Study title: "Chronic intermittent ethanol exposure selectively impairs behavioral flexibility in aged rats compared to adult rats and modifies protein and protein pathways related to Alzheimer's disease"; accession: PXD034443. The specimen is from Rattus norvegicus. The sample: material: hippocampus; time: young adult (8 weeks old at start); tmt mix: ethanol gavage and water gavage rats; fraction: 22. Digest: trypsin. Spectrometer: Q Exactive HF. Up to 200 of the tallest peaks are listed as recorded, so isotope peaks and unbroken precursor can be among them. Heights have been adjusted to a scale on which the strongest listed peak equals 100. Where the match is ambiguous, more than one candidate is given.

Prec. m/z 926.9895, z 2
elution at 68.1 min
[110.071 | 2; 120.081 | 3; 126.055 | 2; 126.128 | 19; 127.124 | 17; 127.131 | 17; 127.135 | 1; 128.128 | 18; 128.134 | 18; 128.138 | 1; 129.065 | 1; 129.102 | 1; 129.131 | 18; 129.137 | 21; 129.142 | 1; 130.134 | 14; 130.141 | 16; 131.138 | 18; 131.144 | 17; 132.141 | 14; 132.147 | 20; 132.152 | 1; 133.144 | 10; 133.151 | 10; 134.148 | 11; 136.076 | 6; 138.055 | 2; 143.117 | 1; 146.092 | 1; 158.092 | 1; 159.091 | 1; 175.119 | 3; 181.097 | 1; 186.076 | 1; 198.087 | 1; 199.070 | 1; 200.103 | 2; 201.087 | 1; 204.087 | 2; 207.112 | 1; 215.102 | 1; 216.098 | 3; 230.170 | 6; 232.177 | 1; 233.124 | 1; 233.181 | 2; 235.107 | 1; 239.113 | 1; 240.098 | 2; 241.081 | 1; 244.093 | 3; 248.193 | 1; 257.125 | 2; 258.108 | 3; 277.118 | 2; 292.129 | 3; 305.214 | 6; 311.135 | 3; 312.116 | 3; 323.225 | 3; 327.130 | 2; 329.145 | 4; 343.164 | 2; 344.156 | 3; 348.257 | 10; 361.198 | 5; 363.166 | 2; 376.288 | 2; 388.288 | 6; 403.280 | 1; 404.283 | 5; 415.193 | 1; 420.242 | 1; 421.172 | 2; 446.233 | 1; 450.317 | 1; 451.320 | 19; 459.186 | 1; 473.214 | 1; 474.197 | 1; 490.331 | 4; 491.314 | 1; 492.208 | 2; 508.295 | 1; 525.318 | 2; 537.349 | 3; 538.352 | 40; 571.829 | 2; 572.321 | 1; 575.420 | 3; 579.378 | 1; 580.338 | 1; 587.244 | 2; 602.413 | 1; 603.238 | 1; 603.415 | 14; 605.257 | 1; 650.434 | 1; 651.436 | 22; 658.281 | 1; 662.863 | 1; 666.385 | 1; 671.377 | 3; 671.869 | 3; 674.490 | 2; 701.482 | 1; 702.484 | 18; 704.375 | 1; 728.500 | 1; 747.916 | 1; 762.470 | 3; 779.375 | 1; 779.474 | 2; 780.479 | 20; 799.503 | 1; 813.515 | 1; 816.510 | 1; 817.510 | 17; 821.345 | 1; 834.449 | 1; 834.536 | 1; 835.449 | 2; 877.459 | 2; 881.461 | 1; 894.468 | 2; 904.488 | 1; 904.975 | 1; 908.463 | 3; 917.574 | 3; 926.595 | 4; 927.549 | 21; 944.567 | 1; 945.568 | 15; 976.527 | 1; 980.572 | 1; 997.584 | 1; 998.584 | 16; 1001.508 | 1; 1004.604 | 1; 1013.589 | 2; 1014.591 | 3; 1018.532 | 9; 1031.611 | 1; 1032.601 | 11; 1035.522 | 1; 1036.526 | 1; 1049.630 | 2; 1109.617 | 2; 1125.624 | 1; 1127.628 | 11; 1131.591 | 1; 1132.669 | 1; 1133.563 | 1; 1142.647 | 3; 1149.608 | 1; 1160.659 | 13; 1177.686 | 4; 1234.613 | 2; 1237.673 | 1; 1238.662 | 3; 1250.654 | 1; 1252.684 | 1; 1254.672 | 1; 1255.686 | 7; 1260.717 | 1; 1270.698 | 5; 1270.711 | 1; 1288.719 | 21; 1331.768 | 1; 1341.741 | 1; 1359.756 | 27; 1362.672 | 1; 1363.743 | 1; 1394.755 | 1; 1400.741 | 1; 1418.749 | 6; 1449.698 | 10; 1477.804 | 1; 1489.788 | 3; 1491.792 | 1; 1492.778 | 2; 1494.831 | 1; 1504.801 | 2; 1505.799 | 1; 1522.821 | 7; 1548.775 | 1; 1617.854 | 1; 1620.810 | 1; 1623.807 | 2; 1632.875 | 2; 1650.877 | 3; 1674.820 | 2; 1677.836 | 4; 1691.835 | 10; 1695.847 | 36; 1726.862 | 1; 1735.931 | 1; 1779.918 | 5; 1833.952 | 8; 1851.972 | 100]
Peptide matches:
1. [TMTpro]-VSQTDNSITLEWR | 0.90
Formula: C74[13C]7H130N20[15N]2O27 | Calculated mass: 1851.9651 Da | Precursor mass error: -0.4 ppm | Cleavages seen: 12 of 12 | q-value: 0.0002 | Residues whose order the peaks leave open: none
Peak labels:
mz,ion
129.137,tag reporter
132.147,tag reporter
126.128,tag reporter
128.134,tag reporter
131.138,tag reporter
128.128,tag reporter
129.131,tag reporter
131.144,tag reporter
127.131,tag reporter
127.124,tag reporter
130.141,tag reporter
130.134,tag reporter
132.141,tag reporter
134.148,tag reporter
133.144,tag reporter
1449.698,y12+
133.151,tag reporter
1018.532,y8+
305.214,cleaved tag
404.283,b1+
361.198,y2+
175.119,y1+
835.449,b5+
1234.613,y10+
1492.778,b11+
376.288,a1+
1036.526,b7+
1133.563,y9+
1001.508,y8-NH3+
704.375,y5+
904.488,y7+
158.092,y1-NH3+
1362.672,y11+
1250.654,b9+
491.314,b2+
1149.608,b8+
473.214,y3-NH3+
159.091,immonium W
132.152,tag reporter
128.138,tag reporter
1363.743,b10+
129.142,tag reporter
1131.591,b8-H2O+
127.135,tag reporter